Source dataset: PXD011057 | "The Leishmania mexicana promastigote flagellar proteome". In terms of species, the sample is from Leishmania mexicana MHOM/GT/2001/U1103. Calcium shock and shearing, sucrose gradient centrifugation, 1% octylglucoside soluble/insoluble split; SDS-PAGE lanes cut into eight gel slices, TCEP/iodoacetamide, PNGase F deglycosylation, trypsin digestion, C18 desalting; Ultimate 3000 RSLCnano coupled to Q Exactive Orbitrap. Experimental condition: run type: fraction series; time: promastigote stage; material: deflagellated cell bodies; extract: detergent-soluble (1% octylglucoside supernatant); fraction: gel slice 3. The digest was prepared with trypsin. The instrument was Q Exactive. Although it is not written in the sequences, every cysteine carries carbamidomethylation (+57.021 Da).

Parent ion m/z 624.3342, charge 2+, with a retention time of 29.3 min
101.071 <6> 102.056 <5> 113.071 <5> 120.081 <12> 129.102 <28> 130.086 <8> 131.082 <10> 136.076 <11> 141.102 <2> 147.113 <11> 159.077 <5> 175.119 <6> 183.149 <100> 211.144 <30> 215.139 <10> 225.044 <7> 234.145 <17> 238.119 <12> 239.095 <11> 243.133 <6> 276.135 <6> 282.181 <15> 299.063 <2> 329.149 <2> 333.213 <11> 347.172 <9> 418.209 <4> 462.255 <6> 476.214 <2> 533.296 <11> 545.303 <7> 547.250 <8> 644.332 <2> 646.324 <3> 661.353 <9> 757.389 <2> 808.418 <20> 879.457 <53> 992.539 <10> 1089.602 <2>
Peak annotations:
ion	m/z
y1	147.113
y2	234.145
y3	333.213
y4	462.255
y5	533.296
y6	661.353
y7	808.418
y8	879.457
y9	992.539
y10	1089.602
y10++	545.303
b2	159.077
y1-H2O	129.102
y1-NH3	130.086
y6-NH3	644.332
b3-H2O	238.119
a2	131.082
internal PI-CO	183.149
internal PI	211.144
internal FQ	276.135
internal PIA	282.181
internal AFQ	347.172
internal AFQA	418.209
internal FQAE	476.214
immonium Q	101.071
immonium E	102.056
immonium F	120.081
Call: GTPIAFQAEVSK
Confidence: 0.99
Mods: none; Formula: C56H90N14O18; Mass error: -1.5 ppm; Matched intensity: 85%; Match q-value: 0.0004; Organism: Leishmania mexicana; Neutral mass: 1246.654 Da